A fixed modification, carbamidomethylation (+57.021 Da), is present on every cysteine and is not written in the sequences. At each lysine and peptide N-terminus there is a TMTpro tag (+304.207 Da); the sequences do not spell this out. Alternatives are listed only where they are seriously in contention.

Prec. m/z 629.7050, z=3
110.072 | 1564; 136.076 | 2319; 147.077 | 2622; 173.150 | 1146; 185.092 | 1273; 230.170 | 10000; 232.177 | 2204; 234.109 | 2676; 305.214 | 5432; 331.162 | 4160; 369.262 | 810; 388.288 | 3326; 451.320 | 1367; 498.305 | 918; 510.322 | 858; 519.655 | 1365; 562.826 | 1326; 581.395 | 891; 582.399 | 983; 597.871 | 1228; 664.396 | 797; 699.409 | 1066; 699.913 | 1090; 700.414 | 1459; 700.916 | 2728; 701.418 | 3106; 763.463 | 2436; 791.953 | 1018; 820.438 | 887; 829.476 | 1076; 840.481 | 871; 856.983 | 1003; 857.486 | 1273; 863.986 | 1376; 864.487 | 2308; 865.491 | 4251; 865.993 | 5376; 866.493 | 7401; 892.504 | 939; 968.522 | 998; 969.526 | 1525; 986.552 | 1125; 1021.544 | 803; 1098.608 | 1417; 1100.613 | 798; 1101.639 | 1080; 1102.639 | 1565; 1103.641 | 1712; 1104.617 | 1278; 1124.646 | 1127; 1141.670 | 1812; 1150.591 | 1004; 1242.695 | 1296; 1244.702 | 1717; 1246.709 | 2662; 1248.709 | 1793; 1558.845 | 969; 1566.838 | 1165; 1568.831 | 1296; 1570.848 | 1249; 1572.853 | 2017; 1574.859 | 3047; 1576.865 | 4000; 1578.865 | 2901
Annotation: y1 (147.077), y2 (234.109), y3 (331.162), y4 (763.463), y5 (892.504), y6 (1021.544), y7 (1150.591), b1 2+ (369.262), b3 2+ (498.305), b4 (1124.646), b4 2+ (562.826), cleaved tag (305.214)
Proposed sequence: KEEEKPSQ
Assignment confidence: 90%
Modifications: only the fixed ones
Formula: C64[13C]21H142N14[15N]6O26
Share of listed intensity explained: 19%
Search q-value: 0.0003
Protein match: Mitochondrial pyruvate carrier 1 (MPC1, Q949R9)
Residues: 103-110
Precursor neutral mass: 1886.093 Da
Residues whose order the peaks leave open: none

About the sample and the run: Organism(s): Arabidopsis thaliana. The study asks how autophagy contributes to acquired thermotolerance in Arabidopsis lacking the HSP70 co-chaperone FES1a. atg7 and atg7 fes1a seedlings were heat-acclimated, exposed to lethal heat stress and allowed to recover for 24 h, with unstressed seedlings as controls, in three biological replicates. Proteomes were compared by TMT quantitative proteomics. Experimental condition: material: seedlings; medium: MS solid medium. Protease: trypsin. Setup: Q Exactive HF, HCD.